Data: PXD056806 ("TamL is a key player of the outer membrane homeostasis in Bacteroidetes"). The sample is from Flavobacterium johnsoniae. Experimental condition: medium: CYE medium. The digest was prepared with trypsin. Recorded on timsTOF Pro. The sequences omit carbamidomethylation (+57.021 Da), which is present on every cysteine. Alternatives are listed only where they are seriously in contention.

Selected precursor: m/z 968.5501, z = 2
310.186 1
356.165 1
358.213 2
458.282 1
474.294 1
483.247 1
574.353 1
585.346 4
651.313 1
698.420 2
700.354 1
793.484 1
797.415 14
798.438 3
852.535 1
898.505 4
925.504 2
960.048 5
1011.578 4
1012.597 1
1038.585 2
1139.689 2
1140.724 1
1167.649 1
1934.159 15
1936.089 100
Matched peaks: y7 at 700.35, y8 at 797.42, y9 at 925.50, y10 at 1038.59, y11 at 1167.65, b3 at 358.21, b5 at 585.35, b6 at 698.42, b8 at 898.51, b9 at 1011.58, b10 at 1139.69, precursor-NH3++ at 960.05, precursor at 1936.09
Top candidate: FPLVQIAEIKPPVDANGK (0.90)
Molecular formula: C90H146N22O25 | Monoisotopic mass: 1935.0829 Da | Matched intensity: 82% | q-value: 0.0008 | Taxon: Flavobacterium johnsoniae | Observed mass: 1935.086 Da | Order not shown by the fragments: F1-L3, V4-Q5, P12-K18